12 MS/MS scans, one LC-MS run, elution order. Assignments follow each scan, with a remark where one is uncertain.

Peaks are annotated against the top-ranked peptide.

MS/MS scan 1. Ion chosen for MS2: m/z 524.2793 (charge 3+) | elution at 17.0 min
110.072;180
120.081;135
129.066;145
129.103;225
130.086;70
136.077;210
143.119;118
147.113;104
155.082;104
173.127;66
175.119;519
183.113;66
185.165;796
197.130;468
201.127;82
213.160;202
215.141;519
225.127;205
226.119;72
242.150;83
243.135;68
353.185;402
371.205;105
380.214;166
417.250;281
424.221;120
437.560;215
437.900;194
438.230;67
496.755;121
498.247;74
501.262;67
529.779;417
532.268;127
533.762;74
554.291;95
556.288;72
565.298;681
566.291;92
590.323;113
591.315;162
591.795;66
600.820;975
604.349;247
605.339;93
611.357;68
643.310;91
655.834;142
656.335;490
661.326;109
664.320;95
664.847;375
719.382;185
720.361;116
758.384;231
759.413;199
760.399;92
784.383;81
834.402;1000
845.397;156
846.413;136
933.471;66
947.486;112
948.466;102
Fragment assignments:
y1 +R 175.119
y3 +LE 417.250
y4 +D 532.268
y5 +E 661.326
y7 +SP 845.397
y8++ +K(me2) 501.262
y9++ +G 529.779
y10++ +A 565.298
y11++ +A 600.820
y12++ +Q 664.847
b2 +EL 243.135
y5-H2O 643.310
y10-H2O++ 556.288
y12-H2O++ 655.834
y12-NH3++ 656.335
b2-H2O 225.127
b3-H2O 353.185
b4-H2O 424.221
a2 215.141
internal AG 129.066
internal LQ 242.150
Match: ELQAAGK(me2)SPEDLER, probability 90%
Elemental formula: C66H111N19O25
Share of listed intensity explained: 45%

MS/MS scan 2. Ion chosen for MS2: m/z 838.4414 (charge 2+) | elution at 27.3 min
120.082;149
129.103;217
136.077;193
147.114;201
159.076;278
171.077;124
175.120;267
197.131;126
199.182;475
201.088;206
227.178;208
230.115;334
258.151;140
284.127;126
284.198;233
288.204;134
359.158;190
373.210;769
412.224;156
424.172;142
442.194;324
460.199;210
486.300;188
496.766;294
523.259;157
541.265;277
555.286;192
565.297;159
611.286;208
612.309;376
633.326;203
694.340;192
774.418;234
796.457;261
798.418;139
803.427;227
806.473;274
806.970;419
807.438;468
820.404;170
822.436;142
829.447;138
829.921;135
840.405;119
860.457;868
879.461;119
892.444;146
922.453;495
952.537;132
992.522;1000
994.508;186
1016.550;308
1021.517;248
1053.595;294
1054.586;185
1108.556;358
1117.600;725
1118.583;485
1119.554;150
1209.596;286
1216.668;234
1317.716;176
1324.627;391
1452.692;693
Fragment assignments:
y1 +K 147.114
y3 +PE 373.210
y4 +L 486.300
y5 +M(ox) 633.326
y7 +GI 803.427
y8 +G 860.457
y9 +K(fo) 1016.550
y10 +T 1117.600
y11 +V 1216.668
y12 +T 1317.716
b2 +SA 159.076
b3 +A 230.115
b4 +E 359.158
b5 +T 460.199
y1-H2O 129.103
y8-CH4SO 796.457
y10-CH4SO 1053.595
b5-H2O 442.194
b6-H2O 541.265
precursor-NH3++ 829.921
Match: SAAETVTK(fo)GGIM(ox)LPEK, probability 90%
Elemental formula: C71H122N18O26S
Share of listed intensity explained: 36%

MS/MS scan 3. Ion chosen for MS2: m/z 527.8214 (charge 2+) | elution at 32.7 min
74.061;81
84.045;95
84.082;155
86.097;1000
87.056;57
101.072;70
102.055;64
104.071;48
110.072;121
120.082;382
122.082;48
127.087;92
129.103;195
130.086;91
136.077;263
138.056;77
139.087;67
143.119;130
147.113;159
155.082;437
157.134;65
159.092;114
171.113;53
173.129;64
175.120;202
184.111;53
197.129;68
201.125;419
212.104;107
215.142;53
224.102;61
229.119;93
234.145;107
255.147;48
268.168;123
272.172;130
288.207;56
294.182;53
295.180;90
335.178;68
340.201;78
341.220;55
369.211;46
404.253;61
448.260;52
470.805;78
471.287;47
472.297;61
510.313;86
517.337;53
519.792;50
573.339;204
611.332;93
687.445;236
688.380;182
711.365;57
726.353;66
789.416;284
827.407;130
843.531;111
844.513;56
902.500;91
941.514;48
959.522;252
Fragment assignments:
y1 +K 147.113
y2 +S 234.145
y4 +GI 404.253
y5 +L 517.337
y7 +GL 687.445
y9 +GV 843.531
b2 +(cam)-GP 212.104
y1-H2O 129.103
y1-NH3 130.086
a1 87.056
a2 184.111
internal GLLG 341.220
imm(K-NH3) 84.082
imm(L/I) 86.097
Match: (cam)-GPGVGLLGISK, probability 50% or something else, probability 50%

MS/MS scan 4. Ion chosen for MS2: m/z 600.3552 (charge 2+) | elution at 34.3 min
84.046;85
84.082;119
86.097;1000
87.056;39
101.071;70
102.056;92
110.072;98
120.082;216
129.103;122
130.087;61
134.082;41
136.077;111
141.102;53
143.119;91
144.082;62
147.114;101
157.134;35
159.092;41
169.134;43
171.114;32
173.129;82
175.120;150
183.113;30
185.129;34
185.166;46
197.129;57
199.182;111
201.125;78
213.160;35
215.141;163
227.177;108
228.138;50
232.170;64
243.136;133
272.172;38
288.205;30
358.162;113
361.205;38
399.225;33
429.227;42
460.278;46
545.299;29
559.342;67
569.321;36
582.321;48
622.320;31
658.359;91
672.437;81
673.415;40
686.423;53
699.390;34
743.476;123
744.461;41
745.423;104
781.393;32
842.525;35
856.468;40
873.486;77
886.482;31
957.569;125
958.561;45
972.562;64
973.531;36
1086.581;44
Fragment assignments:
y1 +K 147.114
y3 +E(me)A 361.205
y4 +V 460.278
y5 +V 559.342
y6 +L 672.437
y7 +A 743.476
y8 +V 842.525
y9 +D 957.569
b2 +LE 243.136
b3 +D 358.162
y1-H2O 129.103
y1-NH3 130.087
y2-NH3 201.125
a2 215.141
internal VA-CO 143.119
internal AL-CO 157.134
internal VA 171.114
internal AL 185.129
internal LV-CO 185.166
internal LV 213.160
internal DVAL 399.225
imm(E-H2O) 84.046
imm(K-NH3) 84.082
imm(L/I) 86.097
imm(E) 102.056
Match: LEDVALVVE(me)AK, probability 75% or something else, probability 25%

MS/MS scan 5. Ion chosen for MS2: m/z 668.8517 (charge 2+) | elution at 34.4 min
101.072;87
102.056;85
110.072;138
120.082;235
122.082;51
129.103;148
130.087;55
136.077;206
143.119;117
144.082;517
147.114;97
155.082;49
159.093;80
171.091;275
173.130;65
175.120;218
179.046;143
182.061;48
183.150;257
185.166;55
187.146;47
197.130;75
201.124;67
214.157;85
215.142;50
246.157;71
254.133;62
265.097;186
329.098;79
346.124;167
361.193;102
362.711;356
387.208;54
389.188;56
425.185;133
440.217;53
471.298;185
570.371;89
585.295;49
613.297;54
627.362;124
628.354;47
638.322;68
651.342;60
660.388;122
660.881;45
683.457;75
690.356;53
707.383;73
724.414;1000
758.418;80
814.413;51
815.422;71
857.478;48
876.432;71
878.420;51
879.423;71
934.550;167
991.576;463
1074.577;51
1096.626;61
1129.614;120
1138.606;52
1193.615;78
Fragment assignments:
y1 +R 175.120
y2 +A 246.157
y6 627.362
y7 +P 724.414
y7++ 362.711
y9 +PI 934.550
y10 +G 991.576
b2 +(fo)-WM 346.124
b8 878.420
y7-NH3 707.383
imm(W) 159.093
Match: (fo)-WMGPIPPAVNAR, probability 80% or something else, probability 20%

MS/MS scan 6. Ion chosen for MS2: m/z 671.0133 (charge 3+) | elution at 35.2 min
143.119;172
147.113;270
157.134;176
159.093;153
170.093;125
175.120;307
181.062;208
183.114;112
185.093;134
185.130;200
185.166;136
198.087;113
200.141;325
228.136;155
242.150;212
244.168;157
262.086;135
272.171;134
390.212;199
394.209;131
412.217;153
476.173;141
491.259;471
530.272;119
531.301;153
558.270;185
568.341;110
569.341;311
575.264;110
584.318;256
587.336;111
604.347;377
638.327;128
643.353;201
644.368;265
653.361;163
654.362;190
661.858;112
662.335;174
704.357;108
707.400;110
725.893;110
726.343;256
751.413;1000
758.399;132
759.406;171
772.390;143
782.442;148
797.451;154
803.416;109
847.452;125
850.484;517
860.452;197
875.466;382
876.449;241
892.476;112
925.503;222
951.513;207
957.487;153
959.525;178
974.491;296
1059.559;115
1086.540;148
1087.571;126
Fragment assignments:
y1 +K 147.113
y13++ 725.893
y14++ +I 782.442
y16++ +GE 875.466
b2 +NM(ox) 262.086
b13++ 726.343
b2-CH4SO 198.087
Match: NM(ox)GEILK(me2)AAGC(cam)DFTNVVK, probability 35% or something else, probability 65%

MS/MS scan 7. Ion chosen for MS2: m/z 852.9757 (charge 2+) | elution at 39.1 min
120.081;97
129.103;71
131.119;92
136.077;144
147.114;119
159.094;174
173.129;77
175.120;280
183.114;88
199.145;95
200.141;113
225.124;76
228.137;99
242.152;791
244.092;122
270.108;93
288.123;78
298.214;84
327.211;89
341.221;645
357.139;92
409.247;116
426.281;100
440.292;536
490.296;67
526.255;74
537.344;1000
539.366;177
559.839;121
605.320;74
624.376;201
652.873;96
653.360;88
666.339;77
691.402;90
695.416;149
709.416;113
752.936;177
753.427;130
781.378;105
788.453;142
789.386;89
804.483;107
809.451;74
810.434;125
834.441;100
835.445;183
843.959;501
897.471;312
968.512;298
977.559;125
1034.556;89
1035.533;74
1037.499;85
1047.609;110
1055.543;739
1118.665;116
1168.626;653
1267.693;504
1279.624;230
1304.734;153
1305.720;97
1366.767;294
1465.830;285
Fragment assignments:
y1 +R 175.120
y5 691.402
y6 +L 804.483
y9 +ASK(me2) 1118.665
y9++ 559.839
y11 +GE 1304.734
y11++ 652.873
y12++ +L 709.416
y13++ +S 752.936
y14++ +A 788.453
b3 +EAS 288.123
b3-H2O 270.108
precursor-H2O++ 843.959
imm(F) 120.081
Match: EASLGEASK(me2)LQQFLR, probability 85% or something else, probability 15%
Elemental formula: C75H125N21O24
Share of listed intensity explained: 17%

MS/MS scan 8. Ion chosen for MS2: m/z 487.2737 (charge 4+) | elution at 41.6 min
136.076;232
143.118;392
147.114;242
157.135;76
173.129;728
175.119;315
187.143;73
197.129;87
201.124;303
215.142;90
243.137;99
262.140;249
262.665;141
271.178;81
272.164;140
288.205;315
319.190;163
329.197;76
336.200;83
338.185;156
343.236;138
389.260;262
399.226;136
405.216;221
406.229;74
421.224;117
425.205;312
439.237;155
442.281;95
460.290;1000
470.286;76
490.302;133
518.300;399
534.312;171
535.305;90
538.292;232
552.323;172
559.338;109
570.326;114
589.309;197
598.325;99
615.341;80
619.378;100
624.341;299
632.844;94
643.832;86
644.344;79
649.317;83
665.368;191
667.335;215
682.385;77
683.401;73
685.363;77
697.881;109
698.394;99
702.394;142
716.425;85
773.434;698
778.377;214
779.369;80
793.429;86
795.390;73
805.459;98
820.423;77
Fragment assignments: no ion series assigned
Match: not identified

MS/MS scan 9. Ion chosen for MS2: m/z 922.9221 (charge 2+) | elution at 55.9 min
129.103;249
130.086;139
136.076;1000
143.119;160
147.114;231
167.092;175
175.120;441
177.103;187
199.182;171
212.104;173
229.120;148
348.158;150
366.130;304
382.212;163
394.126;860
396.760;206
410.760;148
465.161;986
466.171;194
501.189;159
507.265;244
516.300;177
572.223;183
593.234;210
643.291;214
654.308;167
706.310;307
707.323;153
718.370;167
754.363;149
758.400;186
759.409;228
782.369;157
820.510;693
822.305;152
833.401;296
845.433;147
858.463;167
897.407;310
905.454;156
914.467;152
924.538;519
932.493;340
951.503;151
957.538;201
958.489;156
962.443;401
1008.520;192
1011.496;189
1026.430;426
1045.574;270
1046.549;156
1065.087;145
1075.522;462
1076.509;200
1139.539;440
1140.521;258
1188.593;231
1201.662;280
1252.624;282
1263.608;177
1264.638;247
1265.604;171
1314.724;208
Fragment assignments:
y1 +R 175.120
y4 +NAF 507.265
y6 +M(ox)Q 782.369
y8 +ED 1026.430
y10 +LL 1252.624
b3 +(fo)-SDY 394.126
b4 +A 465.161
b6 +QL 706.310
y6-CH4SO 718.370
y8-CH4SO 962.443
y9-CH4SO 1075.522
a3 366.130
imm(Y) 136.076
Match: (fo)-SDYAQLLEDM(ox)QNAFR, probability 85% or something else, probability 15%
Elemental formula: C78H117N21O29S
Share of listed intensity explained: 36%

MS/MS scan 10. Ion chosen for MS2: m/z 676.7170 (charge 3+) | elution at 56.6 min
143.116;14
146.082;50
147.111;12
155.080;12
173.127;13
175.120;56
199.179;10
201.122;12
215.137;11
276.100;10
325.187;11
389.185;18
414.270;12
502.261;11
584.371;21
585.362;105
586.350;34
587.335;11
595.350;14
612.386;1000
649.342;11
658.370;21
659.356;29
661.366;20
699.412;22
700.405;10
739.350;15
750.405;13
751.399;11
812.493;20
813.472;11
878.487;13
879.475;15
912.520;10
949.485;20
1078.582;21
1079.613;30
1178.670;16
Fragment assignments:
y1 +K 147.111
y4 +IGP 414.270
y7 +IGD 699.412
y8 +I 812.493
b2 +SL 201.122
b6 739.350
b8 +PL 949.485
b14++ 750.405
a2 173.127
Match: SLQDH(cam)TPLPGIIIGDIGPK, probability 30% or (cam)-SLQDHTPLPGIIIGDIGPK, probability 5% or something else, probability 65%

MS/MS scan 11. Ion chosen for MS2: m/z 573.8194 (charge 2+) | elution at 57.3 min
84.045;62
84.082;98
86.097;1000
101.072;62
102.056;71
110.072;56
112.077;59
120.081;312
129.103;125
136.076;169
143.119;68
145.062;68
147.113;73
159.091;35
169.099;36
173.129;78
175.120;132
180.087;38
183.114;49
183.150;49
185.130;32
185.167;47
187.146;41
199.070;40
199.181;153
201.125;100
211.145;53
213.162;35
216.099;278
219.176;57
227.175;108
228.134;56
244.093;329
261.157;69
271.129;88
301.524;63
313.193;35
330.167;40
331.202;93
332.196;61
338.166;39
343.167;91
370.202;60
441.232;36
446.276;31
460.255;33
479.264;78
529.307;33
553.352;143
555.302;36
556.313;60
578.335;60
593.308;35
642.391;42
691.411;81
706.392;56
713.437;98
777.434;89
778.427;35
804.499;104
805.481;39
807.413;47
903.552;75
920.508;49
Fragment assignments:
y1 +R 175.120
y4 +SAI 446.276
y5 +M(ox) 593.308
y6 +L 706.392
y7 +A 777.434
b2 +(fo)-EL 271.129
b3 +V 370.202
b4 +A 441.232
y6-CH4SO 642.391
y7-CH4SO 713.437
imm(E-H2O) 84.045
imm(L/I) 86.097
imm(E) 102.056
Match: (fo)-ELVALM(ox)SAIR, probability 65% or something else, probability 35%

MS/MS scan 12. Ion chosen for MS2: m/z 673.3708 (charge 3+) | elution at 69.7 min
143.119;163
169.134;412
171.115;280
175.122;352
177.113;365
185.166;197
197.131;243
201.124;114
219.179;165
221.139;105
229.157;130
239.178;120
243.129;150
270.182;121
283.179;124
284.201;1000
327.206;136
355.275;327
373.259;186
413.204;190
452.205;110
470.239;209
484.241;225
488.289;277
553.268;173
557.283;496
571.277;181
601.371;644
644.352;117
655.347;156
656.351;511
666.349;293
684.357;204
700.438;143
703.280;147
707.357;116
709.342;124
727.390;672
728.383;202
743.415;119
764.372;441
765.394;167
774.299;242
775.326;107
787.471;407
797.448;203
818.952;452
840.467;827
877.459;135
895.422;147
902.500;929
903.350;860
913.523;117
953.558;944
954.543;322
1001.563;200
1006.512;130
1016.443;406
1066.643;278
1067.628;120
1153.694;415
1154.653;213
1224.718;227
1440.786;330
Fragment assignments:
y1 +R 175.122
y5 707.357
y6 +G 764.372
y7 +L 877.459
y8 +E 1006.512
b7 644.352
b8 +V 743.415
b10 +IG 913.523
Match: M(ox)VVIGAGVIGVELGSVW(diox)QR, probability 35% or something else, probability 65%

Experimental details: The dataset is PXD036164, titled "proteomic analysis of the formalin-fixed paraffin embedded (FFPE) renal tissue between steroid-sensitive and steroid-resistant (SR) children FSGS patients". Species sampled: Homo sapiens. Sample details: material: kidney biopsy, formalin-fixed paraffin-embedded; clinical group: focal segmental glomerulosclerosis (children). The digestion used trypsin. The instrument in this experiment was Q Exactive HF; ions were fragmented by HCD.